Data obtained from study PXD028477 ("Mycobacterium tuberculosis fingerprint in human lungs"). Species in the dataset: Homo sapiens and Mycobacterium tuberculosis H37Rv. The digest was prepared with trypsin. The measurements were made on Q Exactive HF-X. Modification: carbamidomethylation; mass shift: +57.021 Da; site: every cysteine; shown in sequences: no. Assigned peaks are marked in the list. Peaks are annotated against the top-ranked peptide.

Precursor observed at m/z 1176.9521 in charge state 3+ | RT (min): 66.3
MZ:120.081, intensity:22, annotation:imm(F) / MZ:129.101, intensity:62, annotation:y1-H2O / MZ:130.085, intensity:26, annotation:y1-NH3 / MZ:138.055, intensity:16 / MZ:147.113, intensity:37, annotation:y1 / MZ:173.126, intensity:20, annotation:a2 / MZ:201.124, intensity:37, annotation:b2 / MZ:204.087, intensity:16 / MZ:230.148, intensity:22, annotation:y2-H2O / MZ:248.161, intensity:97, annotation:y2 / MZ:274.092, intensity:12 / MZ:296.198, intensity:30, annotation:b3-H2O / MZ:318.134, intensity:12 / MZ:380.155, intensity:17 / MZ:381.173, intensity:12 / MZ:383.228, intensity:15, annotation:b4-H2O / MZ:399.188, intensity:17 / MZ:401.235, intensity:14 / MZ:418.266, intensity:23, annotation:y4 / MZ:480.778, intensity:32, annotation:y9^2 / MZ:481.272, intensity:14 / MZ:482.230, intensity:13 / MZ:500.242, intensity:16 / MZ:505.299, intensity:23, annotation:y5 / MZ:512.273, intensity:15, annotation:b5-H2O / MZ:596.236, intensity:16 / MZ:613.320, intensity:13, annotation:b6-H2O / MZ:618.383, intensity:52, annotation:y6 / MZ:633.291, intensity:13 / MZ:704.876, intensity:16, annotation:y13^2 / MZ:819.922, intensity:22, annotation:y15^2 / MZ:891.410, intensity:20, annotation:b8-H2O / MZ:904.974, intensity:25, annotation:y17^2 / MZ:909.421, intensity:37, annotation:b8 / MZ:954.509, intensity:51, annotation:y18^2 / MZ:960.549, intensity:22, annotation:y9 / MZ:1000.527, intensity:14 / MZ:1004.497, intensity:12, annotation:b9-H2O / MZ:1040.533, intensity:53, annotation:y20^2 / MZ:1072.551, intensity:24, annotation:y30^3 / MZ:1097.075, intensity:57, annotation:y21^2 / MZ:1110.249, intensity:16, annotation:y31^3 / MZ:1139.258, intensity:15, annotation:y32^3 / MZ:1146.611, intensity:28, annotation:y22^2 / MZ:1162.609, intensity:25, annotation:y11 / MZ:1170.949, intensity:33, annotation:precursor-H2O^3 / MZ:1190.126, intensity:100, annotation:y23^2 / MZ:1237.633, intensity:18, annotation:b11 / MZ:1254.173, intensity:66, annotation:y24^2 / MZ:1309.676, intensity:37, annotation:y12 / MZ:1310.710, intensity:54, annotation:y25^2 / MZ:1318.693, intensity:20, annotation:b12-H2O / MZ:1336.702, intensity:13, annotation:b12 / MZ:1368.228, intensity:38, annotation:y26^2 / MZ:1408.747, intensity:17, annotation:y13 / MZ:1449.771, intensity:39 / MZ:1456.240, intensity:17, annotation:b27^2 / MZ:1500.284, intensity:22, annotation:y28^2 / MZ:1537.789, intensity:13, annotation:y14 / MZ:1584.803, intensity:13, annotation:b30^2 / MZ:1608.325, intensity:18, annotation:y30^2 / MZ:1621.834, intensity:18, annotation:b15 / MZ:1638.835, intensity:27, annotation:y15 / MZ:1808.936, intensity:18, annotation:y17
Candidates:
1) LSISETYDLKSVLGDVGITEVFSDRADLSGITK: very high, 99%
Mods: none; Theoretical neutral mass: 3527.8247 Da; Mass error: +2.8 ppm; Share of listed intensity explained: 86%; From protein: Alpha-1-antiproteinase (SERPINA1, P34955); Organism: Bos taurus; Measured neutral mass: 3527.834 Da; Stretches of unproven order: S4-E5, T6-Y7, G14-D15, G17-I18, S23-D24, R25-D27